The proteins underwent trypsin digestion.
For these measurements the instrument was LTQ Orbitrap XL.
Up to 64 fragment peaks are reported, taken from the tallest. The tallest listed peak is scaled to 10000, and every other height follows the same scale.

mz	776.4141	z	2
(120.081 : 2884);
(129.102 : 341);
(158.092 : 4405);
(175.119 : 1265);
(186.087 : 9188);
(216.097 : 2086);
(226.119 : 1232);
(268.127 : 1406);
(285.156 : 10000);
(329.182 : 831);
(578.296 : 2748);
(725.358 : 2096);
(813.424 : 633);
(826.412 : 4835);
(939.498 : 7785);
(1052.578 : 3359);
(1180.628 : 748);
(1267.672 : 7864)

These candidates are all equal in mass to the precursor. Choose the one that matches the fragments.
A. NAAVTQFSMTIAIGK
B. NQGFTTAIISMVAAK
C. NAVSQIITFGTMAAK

Chosen: C (NAVSQIITFGTMAAK).

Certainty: firm, 99%
Marked peaks:
- 120.081: imm. F
- 129.102: y1-H2O
- 158.092: a2
- 186.087: b2
- 216.097: SQ internal
- 268.127: b3-NH3
- 285.156: b3
- 329.182: SQI internal
- 578.296: y6
- 725.358: y7
- 826.412: y8
- 939.498: y9
- 1052.578: y10
- 1180.628: y11
- 1267.672: y12